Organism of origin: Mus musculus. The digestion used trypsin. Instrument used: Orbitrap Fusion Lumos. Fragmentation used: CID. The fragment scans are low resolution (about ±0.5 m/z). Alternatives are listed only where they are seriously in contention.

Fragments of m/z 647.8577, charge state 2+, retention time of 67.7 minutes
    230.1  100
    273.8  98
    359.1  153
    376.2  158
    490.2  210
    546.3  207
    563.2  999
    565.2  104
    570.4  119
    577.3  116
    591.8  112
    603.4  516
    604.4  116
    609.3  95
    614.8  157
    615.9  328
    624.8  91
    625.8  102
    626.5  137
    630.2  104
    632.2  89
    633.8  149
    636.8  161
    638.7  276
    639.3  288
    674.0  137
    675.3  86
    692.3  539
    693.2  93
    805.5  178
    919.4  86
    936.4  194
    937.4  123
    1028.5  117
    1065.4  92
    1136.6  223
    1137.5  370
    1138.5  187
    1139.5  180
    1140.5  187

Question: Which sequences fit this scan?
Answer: [TMT6plex]-EMSDLNK[TMT6plex] [99%]

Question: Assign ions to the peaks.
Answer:
- 376.2: y1 +K[TMT6plex]
- 603.4: y3 +LN
- 805.5: y5 +SD
- 936.4: y6 +M
- 359.1: b1 +[TMT6plex]-E
- 577.3: b3 +MS
- 692.3: b4 +D
- 919.4: b6 +LN
- 490.2: b2 or y2
- 638.7: precursor-H2O^2
- 604.4: y3+i
- 693.2: b4+i
- 937.4: y6+i

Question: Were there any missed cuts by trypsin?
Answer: None were missed.

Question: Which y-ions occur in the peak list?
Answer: y1, y3, y5 and y6.

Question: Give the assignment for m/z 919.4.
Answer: m/z: 919.4 | Ion: b6 | Description: the first 6 residues (EMSDLN), charge 1+

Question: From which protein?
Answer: N-alpha-acetyltransferase 35, NatC auxiliary subunit (Naa35, Q6PHQ8), residues 639 to 645.